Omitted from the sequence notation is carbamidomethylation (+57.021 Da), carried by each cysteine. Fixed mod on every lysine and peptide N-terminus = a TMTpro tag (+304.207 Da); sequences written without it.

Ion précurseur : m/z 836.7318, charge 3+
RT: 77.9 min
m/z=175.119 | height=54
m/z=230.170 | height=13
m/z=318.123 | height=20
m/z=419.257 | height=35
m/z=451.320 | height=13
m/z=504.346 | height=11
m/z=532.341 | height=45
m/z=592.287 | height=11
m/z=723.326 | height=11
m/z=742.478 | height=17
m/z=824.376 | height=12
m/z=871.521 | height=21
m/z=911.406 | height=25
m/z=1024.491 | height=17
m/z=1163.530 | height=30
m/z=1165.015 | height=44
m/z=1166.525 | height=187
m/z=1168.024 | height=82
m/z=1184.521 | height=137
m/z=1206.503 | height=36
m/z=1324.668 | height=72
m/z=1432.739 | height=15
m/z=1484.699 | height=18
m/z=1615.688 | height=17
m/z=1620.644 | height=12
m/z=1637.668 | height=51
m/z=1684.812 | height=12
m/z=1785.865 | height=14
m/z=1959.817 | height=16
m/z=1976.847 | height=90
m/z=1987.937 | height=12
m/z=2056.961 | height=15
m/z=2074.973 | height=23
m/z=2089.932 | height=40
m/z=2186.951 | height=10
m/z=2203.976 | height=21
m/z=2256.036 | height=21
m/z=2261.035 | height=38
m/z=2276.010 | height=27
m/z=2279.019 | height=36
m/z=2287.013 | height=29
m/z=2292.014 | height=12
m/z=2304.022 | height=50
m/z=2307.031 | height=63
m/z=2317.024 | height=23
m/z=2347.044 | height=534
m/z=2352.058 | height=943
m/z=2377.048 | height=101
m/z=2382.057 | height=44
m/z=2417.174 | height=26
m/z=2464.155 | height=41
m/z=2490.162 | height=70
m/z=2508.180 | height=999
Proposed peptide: NLPIENTTDCLSTMASVCR with a sodium ion in place of a proton (+21.982 Da); the site is not settled
P(correct): 90%
Competing matches: none close
Protein's organism: Rattus norvegicus
Ion assignments: 2508.180 -> precursor; 1184.521 -> y10; 1976.847 -> y17; 1324.668 -> b9; 175.119 -> y1; 532.341 -> b2; 2089.932 -> y18; 419.257 -> b1; 911.406 -> y8; 2317.024 -> b18-NH3; 2074.973 -> b16; 318.123 -> y2-NH3; 1484.699 -> b10; 742.478 -> b4; 1024.491 -> y9; 1615.688 -> y14; 1959.817 -> y17-NH3; 2056.961 -> b16-H2O; 1785.865 -> b13; 824.376 -> y7; 1684.812 -> b12; 1987.937 -> b15; 504.346 -> a2; 723.326 -> y6; 592.287 -> y5

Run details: The biological source of the sample is Rattus norvegicus. The protease here was trypsin. Instrument of acquisition: Q Exactive HF.